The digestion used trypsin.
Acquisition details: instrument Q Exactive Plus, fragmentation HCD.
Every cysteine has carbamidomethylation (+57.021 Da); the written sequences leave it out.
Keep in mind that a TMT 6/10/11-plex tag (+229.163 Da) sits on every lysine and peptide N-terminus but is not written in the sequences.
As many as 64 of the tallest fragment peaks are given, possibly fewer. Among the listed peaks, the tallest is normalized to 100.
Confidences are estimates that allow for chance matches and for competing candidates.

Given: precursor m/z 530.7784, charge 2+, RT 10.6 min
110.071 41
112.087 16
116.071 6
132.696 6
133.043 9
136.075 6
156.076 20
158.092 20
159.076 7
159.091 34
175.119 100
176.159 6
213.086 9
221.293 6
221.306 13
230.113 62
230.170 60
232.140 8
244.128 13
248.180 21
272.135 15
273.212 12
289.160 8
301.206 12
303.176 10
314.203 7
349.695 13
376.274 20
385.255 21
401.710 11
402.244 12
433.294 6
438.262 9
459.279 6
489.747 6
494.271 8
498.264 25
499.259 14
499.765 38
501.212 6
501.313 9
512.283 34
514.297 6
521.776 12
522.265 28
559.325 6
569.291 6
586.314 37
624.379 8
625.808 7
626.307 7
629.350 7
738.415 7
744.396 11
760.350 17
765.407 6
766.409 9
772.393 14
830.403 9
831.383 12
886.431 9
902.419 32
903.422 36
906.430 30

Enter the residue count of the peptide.
Residues: 8.

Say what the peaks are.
{"112.087": "imm. R-NH3", "158.092": "y1-NH3", "159.091": "imm. W", "175.119": "y1", "230.170": "intact tag", "272.135": "y2-NH3", "273.212": "a1", "289.160": "y2", "301.206": "b1", "521.776": "p-H2O(2+)", "522.265": "p-NH3(2+)", "569.291": "b5-NH3", "586.314": "b5", "744.396": "a6", "760.350": "y7", "772.393": "b6", "886.431": "b7"}

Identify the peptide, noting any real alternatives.
AGGGNWNR (95%)

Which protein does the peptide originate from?
histidine kinase (DQK91_03960, A0A6P1ZL53), residues 608 to 615.

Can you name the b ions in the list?
b1, b5, b6 and b7.